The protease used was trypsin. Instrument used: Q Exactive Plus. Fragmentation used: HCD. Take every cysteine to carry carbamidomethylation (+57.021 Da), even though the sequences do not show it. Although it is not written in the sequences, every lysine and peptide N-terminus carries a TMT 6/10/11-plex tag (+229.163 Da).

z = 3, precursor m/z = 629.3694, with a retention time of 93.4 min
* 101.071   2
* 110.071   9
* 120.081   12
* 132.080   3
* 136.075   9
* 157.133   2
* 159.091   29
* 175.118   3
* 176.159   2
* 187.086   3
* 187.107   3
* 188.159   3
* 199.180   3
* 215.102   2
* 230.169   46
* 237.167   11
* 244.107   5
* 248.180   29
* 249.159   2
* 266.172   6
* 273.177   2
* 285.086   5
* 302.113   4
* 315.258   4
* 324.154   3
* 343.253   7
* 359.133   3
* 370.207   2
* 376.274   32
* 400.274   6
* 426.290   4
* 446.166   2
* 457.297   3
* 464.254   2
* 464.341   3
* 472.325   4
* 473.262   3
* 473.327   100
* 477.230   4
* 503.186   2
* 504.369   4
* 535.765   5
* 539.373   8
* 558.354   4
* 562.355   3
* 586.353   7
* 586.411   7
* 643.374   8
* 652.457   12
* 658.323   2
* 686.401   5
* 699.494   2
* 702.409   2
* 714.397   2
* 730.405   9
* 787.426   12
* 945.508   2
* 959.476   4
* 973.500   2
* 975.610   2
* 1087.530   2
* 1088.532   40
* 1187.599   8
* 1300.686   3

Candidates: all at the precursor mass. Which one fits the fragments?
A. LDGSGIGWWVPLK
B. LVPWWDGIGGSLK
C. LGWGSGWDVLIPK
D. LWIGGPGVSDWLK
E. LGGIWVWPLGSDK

The answer is LGWGSGWDVLIPK, option C. For the b and y ions, the match counts are 5 for A, 3 for B, 16 for C, 2 for D and 4 for E.

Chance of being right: 99%
Identified fragments:
y1: 376.274
y2: 473.327
y2(2+): 237.167
y3: 586.411
y4: 699.494
y6(2+): 457.297
b1: 343.253
b2: 400.274
b3: 586.353
b4: 643.374
b5: 730.405
b6: 787.426
b7: 973.500
b8: 1088.532
b9: 1187.599
b10: 1300.686
a1: 315.258
a3: 558.354
a5: 702.409
a7: 945.508
internal-DV-28: 187.107
internal-DV: 215.102
internal-GW: 244.107
internal-WD: 302.113
internal-GWD: 359.133
internal-SGWD: 446.166
imm(W): 159.091
tag ion: 230.169